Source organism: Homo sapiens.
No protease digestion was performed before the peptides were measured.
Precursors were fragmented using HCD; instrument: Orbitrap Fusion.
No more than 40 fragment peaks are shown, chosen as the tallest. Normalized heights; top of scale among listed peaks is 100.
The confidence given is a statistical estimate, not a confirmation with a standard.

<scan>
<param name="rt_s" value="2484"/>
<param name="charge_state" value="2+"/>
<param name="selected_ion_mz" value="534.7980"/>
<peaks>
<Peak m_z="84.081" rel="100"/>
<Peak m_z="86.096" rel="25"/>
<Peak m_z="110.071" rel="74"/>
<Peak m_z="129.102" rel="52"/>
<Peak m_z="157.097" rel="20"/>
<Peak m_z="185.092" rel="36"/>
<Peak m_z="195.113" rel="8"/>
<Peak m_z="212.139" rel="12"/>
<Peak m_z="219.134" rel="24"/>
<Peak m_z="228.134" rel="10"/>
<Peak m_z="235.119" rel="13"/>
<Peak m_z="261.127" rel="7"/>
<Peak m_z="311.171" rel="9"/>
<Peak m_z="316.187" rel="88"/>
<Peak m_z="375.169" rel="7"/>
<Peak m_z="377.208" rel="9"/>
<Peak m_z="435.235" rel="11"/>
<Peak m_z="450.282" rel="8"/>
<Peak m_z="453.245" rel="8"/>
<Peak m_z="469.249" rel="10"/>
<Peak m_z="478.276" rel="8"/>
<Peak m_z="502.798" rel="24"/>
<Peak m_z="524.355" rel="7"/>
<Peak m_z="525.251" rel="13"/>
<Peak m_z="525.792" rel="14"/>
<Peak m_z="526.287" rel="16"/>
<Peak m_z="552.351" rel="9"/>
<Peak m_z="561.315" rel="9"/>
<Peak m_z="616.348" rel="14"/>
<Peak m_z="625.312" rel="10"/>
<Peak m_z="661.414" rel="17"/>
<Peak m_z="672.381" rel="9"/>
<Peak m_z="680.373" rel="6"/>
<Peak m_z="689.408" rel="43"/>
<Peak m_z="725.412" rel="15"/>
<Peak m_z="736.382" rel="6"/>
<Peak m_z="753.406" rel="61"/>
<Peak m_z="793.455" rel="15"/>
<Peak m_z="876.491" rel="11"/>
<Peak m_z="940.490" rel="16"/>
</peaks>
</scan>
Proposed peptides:
1. KM(ox)LNIHPSL, probability 99%
Modified residues: oxidation on M2; Elemental formula: C47H81N13O13S; Explained intensity: 83%; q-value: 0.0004; From protein: Trifunctional purine biosynthetic protein adenosine-3 (GART, P22102); Precursor neutral mass: 1067.581 Da
Peak identities: 84.081: Imm-K-NH3 | 316.187: y3 | 110.071: Imm-H | 753.406: b6 | 689.408: b6-CH4SO | 185.092: int. PS | 86.096: Imm-L/I | 502.798: parent-CH4SO(2+) | 219.134: y2 | 157.097: int. PS-CO | 940.490: y8 | 526.287: parent-NH3(2+) | 725.412: a6 | 793.455: y7 | 616.348: b5 | 525.792: parent-H2O(2+) | 235.119: int. HP | 212.139: b2-CH4SO | 435.235: y4-H2O | 876.491: y8-CH4SO | 469.249: b8(2+) | 228.134: int. LN | 552.351: b5-CH4SO | 377.208: b6(2+) | 478.276: int. LNIH | 453.245: y4 | 261.127: int. M(ox)L | 375.169: int. M(ox)LN | 680.373: y6 | 736.382: b6-NH3